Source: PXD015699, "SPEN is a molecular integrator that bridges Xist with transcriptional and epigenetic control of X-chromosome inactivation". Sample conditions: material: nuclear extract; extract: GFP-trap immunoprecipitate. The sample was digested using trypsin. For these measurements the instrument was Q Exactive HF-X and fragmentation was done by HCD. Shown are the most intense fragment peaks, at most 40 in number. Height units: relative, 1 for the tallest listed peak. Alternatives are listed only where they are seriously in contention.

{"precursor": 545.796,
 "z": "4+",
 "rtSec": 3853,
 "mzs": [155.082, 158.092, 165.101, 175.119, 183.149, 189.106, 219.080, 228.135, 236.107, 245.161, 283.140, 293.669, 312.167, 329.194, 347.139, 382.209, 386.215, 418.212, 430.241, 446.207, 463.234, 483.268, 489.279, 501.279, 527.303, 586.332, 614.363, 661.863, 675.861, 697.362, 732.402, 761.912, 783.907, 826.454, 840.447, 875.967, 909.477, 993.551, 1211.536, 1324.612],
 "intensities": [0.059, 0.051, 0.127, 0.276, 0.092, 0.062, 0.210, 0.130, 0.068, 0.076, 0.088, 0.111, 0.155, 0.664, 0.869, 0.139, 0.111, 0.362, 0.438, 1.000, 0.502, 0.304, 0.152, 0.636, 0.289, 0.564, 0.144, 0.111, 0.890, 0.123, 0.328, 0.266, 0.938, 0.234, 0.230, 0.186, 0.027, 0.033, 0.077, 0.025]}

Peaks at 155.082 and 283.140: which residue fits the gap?
They sit 128.058 apart, and that matches glutamine (Q) (residue mass 128.059).

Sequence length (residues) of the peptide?
It contains 20 residues.

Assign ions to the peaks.
155.082 b2+, 158.092 y1-NH3+, 165.101 y3++, 175.119 y1+, 283.140 b3+, 312.167 y3-NH3+, 329.194 y3+, 382.209 b7-NH3++, 430.241 y4+, 483.268 y5-H2O+, 501.279 y5+, 614.363 y6+, 675.861 b12++, 732.402 b13++, 783.907 b14++, 840.447 b15++, 875.967 b16++, 909.477 b8+

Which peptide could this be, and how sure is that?
GPQIRDLERGVEICIATPGR (prob. 0.99)

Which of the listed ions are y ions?
y1, y3, y4, y5 and y6.

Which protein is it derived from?
Probable ATP-dependent RNA helicase DDX5 (Ddx5, Q61656), residues 208 to 227 (not unique: other genes encoding it, 1).

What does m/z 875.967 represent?
The peak at m/z 875.967 is b16++: the first 16 residues (GPQIRDLERGVEICIA), charge 2+.

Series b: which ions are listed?
b2, b3, b8, b12, b13, b14, b15 and b16.